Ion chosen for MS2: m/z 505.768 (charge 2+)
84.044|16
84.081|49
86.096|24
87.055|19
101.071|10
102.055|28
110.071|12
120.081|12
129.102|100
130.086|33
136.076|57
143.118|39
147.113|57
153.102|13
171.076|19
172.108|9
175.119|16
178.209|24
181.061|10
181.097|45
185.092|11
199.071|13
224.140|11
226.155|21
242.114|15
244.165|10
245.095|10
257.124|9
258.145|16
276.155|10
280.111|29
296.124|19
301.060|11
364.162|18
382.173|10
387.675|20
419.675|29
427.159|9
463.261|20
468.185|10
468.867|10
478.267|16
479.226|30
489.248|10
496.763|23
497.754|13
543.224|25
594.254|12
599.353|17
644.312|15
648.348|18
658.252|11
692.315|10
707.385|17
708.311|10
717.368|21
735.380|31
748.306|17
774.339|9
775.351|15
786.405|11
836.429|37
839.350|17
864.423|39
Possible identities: unidentified
Neutral mass: 1009.521 Da

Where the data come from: The sample analysed here came from Borreliella burgdorferi. Conditions of this sample: run type: fraction series; strain: B31-5A4; extract: total proteome, high pH reversed-phase fractionation; fraction: fraction 1.